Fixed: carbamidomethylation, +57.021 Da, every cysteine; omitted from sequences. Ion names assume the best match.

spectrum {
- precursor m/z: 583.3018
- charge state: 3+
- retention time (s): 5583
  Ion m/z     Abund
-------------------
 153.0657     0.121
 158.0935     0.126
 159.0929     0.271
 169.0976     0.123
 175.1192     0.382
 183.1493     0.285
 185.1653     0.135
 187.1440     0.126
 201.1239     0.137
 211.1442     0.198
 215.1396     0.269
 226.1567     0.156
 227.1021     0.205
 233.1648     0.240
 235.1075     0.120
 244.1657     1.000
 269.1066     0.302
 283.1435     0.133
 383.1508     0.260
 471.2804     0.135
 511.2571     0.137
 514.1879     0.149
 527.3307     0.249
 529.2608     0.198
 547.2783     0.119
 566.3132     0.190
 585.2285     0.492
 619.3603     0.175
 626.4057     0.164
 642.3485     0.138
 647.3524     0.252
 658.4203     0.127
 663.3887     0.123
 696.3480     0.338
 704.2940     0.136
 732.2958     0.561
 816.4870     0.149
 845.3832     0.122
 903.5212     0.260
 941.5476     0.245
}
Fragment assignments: 244.1657 y(2) +PK; 658.4203 y(6); 816.4870 y(8) +GT; 903.5212 y(9) +S; 269.1066 b(2) +MH; 383.1508 b(3) +N; 514.1879 b(4) +M; 585.2285 b(5) +A; 732.2958 b(6) +F; 845.3832 b(7) +L; 226.1567 y(2)-H2O
Candidate sequences:
  MHNMAFLSGTSTLIPK (99%)
Mods: none | Elemental formula: C77H126N20O22S2 | Monoisotopic mass: 1746.8797 Da | Precursor mass error: +2.2 ppm | Intensity explained: 40% | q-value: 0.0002 | Source protein: TROVE domain-containing protein (A0A8R1WIG7) | Position in protein: 270-285 | Taxon: Bombyx mori | Neutral mass: 1746.884 Da | Order taken from the database: M1-H2, G9-T10, S11-I14, P15-K16

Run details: Biological source: Bombyx mori. Experimental condition: material: whole animal; time: egg, freshly laid (white); stage: egg. Digest: trypsin. These are HCD spectra acquired on Orbitrap Exploris 480.